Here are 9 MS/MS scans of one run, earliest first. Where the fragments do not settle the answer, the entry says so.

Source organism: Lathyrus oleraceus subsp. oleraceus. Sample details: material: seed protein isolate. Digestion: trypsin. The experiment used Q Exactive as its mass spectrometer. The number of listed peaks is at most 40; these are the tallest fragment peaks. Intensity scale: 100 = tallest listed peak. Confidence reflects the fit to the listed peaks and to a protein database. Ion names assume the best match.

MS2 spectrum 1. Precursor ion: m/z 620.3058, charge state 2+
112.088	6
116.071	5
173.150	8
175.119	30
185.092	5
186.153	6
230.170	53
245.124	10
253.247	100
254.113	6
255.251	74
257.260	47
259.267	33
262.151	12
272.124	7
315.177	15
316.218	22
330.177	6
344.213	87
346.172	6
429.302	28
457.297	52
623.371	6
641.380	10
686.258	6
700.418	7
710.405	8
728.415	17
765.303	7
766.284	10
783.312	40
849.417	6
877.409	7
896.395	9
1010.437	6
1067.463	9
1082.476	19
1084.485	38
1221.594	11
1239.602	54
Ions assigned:
  175.119 y1
  262.151 y2
  686.258 y6
  783.312 y7
  896.395 y8
  344.213 b1
  457.297 b2
  641.380 b4
  728.415 b5
  877.409 b6
  245.124 y2-NH3
  346.172 y3-NH3
  765.303 y7-H2O
  766.284 y7-NH3
  623.371 b4-H2O
  710.405 b5-H2O
  316.218 a1
  429.302 a2
  700.418 a5
  849.417 a6
  1239.602 precursor
  185.092 internal PS
  254.113 internal PSS-H2O
  272.124 internal PSS
  112.088 imm. R-NH3
  230.170 tag ion
Putative peptide: [+229.1629]-NLPSSC[+45.9877]TSR 0.90

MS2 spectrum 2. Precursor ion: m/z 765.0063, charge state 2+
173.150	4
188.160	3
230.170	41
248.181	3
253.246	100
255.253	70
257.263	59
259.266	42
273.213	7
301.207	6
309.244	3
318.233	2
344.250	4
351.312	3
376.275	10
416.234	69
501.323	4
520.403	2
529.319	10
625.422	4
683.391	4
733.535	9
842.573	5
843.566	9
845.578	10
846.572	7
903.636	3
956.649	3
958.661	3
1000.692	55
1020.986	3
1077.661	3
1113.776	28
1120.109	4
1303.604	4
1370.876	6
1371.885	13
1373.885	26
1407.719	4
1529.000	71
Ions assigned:
  376.275 y1
  733.535 y2
  903.636 y4
  1000.692 y5
  1113.776 y6
  301.207 b1
  416.234 b2
  529.319 b3
  683.391 b5
  273.213 a1
  501.323 a3
  1529.000 precursor
  625.422 internal PGLK[+229.1629]
  230.170 tag ion
Putative peptide: [+229.1629]-ADLPGLK[+229.1629]K[+229.1629] 0.50 / [+229.1629]-ADIPGLK[+229.1629]K[+229.1629] 0.50

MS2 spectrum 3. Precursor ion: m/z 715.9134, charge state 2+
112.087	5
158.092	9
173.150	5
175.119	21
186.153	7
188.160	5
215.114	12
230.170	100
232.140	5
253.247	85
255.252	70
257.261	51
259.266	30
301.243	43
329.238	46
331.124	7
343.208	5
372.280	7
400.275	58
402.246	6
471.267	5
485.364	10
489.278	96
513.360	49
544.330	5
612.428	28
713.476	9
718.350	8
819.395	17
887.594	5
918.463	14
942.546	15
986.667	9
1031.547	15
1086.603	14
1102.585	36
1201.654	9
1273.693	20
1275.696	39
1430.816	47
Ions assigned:
  175.119 y1
  232.140 y2
  402.246 y4
  489.278 y5
  718.350 y8
  819.395 y9
  918.463 y10
  1031.547 y11
  1102.585 y12
  329.238 b1
  400.275 b2
  513.360 b3
  612.428 b4
  713.476 b5
  942.546 b8
  1086.603 b10
  158.092 y1-NH3
  215.114 y2-NH3
  471.267 y5-H2O
  301.243 a1
  372.280 a2
  485.364 a3
  1430.816 precursor
  331.124 internal TGGD
  112.087 imm. R-NH3
  230.170 tag ion
Putative peptide: [+229.1629]-VALVTGGDSGIGR 0.99
Cleavages seen: 10 of 12

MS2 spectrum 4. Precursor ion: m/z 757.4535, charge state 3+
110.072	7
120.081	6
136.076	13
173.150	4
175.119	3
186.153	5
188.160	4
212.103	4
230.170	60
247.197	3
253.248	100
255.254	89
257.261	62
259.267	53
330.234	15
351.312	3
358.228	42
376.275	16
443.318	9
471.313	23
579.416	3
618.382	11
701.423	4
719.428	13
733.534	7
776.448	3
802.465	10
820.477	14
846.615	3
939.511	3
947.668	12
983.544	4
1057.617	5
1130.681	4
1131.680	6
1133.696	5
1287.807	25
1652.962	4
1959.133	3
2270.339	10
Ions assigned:
  376.275 y1
  733.534 y2
  846.615 y3
  947.668 y4
  1287.807 y7
  1652.962 y10
  358.228 b1
  471.313 b2
  618.382 b3
  719.428 b4
  820.477 b5
  983.544 b6
  701.423 b4-H2O
  802.465 b5-H2O
  330.234 a1
  443.318 a2
  2270.339 precursor
  120.081 imm. F
  136.076 imm. Y
  230.170 tag ion
Putative peptide: [+229.1629]-QIFTTYPNETLK[+229.1629]K[+229.1629] 0.99
Cleavages seen: 10 of 12

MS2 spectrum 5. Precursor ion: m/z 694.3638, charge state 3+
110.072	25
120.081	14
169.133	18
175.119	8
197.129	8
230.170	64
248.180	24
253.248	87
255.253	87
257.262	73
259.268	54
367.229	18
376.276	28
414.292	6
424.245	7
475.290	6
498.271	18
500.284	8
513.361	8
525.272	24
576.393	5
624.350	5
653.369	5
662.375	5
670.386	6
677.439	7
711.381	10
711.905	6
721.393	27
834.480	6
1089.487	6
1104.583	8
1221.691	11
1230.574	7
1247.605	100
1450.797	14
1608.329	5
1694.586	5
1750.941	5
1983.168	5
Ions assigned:
  376.276 y1
  525.272 y2
  721.393 y4
  834.480 y5
  1247.605 b8
  500.284 b2-NH3
  711.381 b4-NH3
  1230.574 b8-NH3
  120.081 imm. F
  230.170 tag ion
Putative peptide: [+229.1629]-MRPNFQEDLPVC[+45.9877]K[+229.1629] 0.90

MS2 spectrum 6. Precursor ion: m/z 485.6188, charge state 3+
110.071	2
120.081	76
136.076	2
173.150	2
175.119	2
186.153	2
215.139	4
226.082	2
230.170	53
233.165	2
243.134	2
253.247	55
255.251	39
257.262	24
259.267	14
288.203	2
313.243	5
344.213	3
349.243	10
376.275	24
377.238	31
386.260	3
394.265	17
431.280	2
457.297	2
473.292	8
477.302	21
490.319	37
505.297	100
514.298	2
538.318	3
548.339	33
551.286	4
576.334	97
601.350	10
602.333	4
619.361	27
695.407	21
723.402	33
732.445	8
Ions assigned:
  376.275 y1
  490.319 y2
  619.361 y3
  732.445 y4
  377.238 b1
  505.297 b2
  576.334 b3
  723.402 b4
  473.292 y2-NH3
  601.350 y3-H2O
  602.333 y3-NH3
  349.243 a1
  477.302 a2
  548.339 a3
  695.407 a4
  215.139 internal LE-CO
  243.134 internal LE
  120.081 imm. F
  230.170 tag ion
Putative peptide: [+229.1629]-FQAFLENK[+229.1629] 0.99
Cleavages seen: 7 of 7

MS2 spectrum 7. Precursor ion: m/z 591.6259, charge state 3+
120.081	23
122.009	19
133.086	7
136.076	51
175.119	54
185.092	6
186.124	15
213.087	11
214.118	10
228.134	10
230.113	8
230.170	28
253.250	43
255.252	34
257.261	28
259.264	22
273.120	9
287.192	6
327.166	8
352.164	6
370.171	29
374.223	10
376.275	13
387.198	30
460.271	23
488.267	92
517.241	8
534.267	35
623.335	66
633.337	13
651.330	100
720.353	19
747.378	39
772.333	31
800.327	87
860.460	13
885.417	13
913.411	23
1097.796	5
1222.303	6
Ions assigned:
  175.119 y1
  387.198 y3
  534.267 y4
  633.337 y5
  747.378 y6
  860.460 y7
  287.192 b1
  374.223 b2
  488.267 b3
  651.330 b4
  800.327 b5
  913.411 b6
  273.120 y2-NH3
  370.171 y3-NH3
  517.241 y4-NH3
  460.271 a3
  623.335 a4
  772.333 a5
  885.417 a6
  185.092 internal PD-CO
  186.124 internal NV-CO
  213.087 internal PD
  214.118 internal NV
  228.134 internal IN
  120.081 imm. F
  136.076 imm. Y
  230.170 tag ion
Putative peptide: [+229.1629]-GSNYC[+45.9877]LINVFPDR 0.90

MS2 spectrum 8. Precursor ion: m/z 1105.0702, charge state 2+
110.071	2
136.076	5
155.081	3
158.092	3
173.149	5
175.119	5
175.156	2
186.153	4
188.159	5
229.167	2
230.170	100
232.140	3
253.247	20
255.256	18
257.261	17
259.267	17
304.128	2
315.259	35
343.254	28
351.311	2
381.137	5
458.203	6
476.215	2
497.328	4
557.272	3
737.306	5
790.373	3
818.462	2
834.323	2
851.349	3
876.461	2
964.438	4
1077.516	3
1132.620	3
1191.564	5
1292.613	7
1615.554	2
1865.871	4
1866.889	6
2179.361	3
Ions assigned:
  175.119 y1
  232.140 y2
  381.137 y3
  737.306 y7
  851.349 y8
  964.438 y9
  1077.516 y10
  1191.564 y11
  1292.613 y12
  1866.889 y18
  343.254 b1
  497.328 b3
  818.462 b6
  1132.620 b9
  158.092 y1-NH3
  834.323 y8-NH3
  315.259 a1
  476.215 internal PGYGT
  136.076 imm. Y
  230.170 tag ion
Putative peptide: [+229.1629]-LPGYGTVTNIINGGLEC[+45.9877]GR 0.90

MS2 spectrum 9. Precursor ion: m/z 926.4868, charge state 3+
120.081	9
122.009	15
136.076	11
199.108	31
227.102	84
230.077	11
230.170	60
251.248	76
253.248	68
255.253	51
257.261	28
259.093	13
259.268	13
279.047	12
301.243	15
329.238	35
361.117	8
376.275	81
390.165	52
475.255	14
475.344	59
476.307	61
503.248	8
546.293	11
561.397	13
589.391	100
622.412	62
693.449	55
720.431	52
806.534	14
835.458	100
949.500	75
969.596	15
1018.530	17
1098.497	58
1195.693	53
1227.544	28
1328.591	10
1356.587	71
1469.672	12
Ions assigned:
  376.275 y1
  475.344 y2
  622.412 y3
  693.449 y4
  806.534 y5
  969.596 y6
  1195.693 y8
  329.238 b1
  476.307 b2
  589.391 b3
  720.431 b4
  835.458 b5
  949.500 b6
  1098.497 b7
  1227.544 b8
  1356.587 b9
  1469.672 b10
  301.243 a1
  561.397 a3
  1328.591 a9
  199.108 internal PE-CO
  227.102 internal PE
  230.077 internal DN
  259.093 internal EE
  279.047 internal C[+45.9877]E
  361.117 internal MDN
  390.165 internal PEY
  503.248 internal IPEY
  120.081 imm. F
  136.076 imm. Y
  230.170 tag ion
Putative peptide: [+229.1629]-VFIMDNC[+45.9877]EELIPEYLAFVK[+229.1629] 0.90